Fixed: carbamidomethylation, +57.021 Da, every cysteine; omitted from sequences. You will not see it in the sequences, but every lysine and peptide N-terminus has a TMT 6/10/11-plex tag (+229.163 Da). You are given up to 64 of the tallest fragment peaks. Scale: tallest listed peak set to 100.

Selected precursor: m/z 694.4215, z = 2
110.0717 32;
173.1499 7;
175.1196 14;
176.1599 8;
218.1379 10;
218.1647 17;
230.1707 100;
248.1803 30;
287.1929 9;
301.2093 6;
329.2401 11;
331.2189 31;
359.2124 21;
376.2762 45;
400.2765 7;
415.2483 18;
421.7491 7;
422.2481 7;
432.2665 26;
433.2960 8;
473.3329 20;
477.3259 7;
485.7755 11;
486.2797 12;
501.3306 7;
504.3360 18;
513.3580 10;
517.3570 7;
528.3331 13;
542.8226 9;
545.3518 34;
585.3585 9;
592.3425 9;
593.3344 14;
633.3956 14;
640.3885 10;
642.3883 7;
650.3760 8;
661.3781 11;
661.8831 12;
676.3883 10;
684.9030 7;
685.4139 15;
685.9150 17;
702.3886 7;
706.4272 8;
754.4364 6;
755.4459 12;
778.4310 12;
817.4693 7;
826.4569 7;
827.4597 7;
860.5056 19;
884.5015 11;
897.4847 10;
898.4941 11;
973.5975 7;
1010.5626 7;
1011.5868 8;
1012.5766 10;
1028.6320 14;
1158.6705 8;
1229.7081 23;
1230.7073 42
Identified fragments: 376.2762 (y1+), 504.3360 (y3+), 860.5056 (y7+), 973.5975 (y8+), 287.1929 (b1+), 415.2483 (b2+), 528.3331 (b3+), 585.3585 (b4+), 642.3883 (b5+), 884.5015 (b7+), 1012.5766 (b9+), 421.7491 (y7-H2O++), 422.2481 (y7-NH3++), 542.8226 (y9-NH3++), 685.4139 (precursor-H2O++), 685.9150 (precursor-NH3++), 230.1707 (cleaved tag)
Match: GQLGGIEGAK
Certainty: confident, 99%
Modifications: only the fixed ones; Monoisotopic mass: 1386.8237 Da; Error: +3.4 ppm; Matched intensity: 34%; Bond coverage: 7 of 9; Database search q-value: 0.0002; Stretches of unproven order: I6-E7, G8-A9

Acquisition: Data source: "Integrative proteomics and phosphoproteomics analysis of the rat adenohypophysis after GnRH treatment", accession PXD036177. Sample species: Rattus norvegicus. Experimental condition: material: adenohypophysis; multiplexed conditions: negative control and GnRH (gonadorelin) treated. The digestion used trypsin. The instrument in this experiment was Q Exactive HF; ions were fragmented by HCD.